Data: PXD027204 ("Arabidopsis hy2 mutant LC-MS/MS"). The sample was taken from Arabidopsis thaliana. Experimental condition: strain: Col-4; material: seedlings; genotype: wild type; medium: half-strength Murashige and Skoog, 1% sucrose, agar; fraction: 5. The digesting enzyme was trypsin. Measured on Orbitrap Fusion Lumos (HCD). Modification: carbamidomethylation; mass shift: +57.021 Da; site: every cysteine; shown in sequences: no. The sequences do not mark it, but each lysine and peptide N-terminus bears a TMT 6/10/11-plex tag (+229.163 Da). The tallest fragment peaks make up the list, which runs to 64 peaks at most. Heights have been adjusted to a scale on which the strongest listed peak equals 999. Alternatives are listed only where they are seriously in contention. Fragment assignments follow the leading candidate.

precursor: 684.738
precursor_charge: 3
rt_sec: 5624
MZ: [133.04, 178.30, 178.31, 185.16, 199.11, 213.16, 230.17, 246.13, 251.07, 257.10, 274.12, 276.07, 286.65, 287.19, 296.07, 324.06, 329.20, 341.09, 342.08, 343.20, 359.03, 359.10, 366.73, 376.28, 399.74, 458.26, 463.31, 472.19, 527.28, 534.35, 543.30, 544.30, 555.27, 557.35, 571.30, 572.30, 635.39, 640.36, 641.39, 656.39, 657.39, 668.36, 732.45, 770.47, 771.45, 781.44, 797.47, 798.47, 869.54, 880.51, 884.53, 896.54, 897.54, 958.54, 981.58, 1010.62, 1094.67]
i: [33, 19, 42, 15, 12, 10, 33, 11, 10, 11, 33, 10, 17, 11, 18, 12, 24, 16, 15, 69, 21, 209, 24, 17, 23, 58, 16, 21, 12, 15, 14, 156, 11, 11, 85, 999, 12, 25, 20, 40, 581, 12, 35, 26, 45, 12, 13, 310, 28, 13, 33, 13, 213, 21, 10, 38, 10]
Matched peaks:
- 376.28: y1 +K
- 463.31: y2 +S
- 534.35: y3 +A
- 635.39: y4 +T
- 732.45: y5 +P
- 366.73: y5^2
- 958.54: y7 +PE
- 557.35: b3 +LVD
- 771.45: b5 +VD
- 884.53: b6 +L
- 981.58: b7 +P
- 1094.67: b8 +I
- 230.17: cleaved tag
Proposed peptides:
  LVDVDLPIPEPTASK | 0.90
Molecular formula: C88[13C]8H160N18[15N]2O28
Calculated mass: 2051.1920 Da
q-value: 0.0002